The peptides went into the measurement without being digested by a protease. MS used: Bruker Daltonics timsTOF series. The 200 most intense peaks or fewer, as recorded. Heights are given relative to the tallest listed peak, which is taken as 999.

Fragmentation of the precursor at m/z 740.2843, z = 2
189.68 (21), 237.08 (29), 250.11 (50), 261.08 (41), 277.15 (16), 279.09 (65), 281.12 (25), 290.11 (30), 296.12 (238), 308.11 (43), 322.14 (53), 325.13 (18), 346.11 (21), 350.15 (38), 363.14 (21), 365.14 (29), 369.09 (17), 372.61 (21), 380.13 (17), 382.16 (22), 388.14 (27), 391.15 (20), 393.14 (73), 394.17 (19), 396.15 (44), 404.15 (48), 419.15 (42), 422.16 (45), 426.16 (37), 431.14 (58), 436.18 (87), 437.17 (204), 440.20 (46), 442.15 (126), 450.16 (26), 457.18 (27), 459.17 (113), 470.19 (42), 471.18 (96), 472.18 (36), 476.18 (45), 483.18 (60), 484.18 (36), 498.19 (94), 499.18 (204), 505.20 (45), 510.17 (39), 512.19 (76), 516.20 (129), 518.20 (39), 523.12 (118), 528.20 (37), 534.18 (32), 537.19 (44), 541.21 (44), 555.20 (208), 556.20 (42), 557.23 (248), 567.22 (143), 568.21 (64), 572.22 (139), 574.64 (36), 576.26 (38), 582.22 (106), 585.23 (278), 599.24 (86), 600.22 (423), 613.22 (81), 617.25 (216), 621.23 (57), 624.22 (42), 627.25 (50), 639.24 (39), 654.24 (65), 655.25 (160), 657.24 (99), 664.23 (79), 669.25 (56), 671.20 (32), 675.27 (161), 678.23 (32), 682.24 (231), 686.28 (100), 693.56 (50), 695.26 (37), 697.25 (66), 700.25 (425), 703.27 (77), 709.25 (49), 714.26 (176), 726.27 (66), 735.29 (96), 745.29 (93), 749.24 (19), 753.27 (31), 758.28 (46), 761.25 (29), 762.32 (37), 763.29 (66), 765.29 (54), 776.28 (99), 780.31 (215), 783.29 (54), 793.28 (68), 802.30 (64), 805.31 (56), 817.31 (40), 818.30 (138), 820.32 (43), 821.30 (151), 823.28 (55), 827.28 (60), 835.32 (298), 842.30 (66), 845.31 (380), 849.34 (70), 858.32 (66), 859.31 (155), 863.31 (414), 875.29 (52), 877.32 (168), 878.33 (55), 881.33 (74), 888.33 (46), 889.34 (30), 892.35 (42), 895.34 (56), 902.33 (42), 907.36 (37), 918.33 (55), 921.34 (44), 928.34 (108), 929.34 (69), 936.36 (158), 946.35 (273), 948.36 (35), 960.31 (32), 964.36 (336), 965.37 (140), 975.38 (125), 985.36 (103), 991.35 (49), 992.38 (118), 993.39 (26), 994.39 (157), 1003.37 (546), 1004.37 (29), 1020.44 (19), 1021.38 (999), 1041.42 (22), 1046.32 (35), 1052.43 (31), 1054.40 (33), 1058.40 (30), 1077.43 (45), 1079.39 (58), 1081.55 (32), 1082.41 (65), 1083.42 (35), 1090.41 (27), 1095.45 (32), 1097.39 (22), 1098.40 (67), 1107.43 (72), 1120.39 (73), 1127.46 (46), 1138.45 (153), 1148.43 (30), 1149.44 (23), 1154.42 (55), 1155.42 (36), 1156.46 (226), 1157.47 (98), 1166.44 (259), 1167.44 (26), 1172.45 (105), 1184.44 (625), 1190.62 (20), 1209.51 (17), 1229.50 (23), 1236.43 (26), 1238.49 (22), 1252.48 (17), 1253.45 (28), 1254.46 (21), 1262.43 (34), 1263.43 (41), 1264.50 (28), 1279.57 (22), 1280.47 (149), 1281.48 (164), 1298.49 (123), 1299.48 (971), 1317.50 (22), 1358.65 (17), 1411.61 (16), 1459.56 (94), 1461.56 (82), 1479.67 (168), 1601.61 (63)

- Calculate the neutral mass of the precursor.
  First m/z − 1.00728, then × 2: 1478.554 Da.

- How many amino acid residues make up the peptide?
  13 amino acid residues.

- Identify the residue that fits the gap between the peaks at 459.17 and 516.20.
  A residue mass of 57.02, that of glycine (G), matches the observed gap of 57.03.

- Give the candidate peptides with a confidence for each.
  SGYGGYDYTGYNY
Match probability: 0.99

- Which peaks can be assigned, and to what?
    1021.38 b10
  1184.44 b11
  1003.37 b10-H2O
  700.25 b7
  600.22 y5-NH3
  863.31 b8
  845.31 b8-H2O
  964.36 b9
  835.32 a8
  585.23 b6
  946.35 b9-H2O
  1166.44 b11-H2O
  557.23 a6
  296.12 y2
  682.24 b7-H2O
  1156.46 a11
  617.25 y5
  780.31 y6
  499.18 y4-NH3
  437.17 int DYTG
  877.32 y7-H2O
  1281.48 b12-NH3
  936.36 a9
  1280.47 b12-H2O
  567.22 b6-H2O
  965.37 b9 iso1
  516.20 y4
  442.15 y3-NH3
  1298.49 b12
  459.17 y3
  1172.45 y10
  1157.47 a11 iso1
  498.19 y4-H2O
  436.18 int TGYN
  599.24 y5-H2O
  393.14 int GGYD
  1098.40 y9-NH3
  763.29 y6-NH3
  279.09 y2-NH3
  895.34 y7
  1154.42 y10-H2O
  878.33 y7-H2O iso1
  322.14 int YTG
  404.15 b5-H2O
  422.16 b5
  308.11 b3
  762.32 y6-H2O
  1155.42 y10-H2O iso1
  290.11 b3-H2O
  1058.40 y8
  1004.37 b10-H2O iso1
  365.14 b4
  1167.44 b11-H2O iso1
  993.39 a10
  1097.39 y9-H2O
  1317.50 y11-H2O
  394.17 a5

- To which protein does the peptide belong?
  Heterogeneous nuclear ribonucleoprotein D-like (HNRNPDL, O14979), residues 372 to 384.

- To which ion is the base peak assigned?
  The m/z 1021.38 peak is b10, meaning the first 10 residues (SGYGGYDYTG), charge 1+.

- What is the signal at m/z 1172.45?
  The peak at m/z 1172.45 is y10: the last 10 residues (GGYDYTGYNY), charge 1+.

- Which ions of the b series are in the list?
  b3, b4, b5, b6, b7, b8, b9, b10, b11 and b12.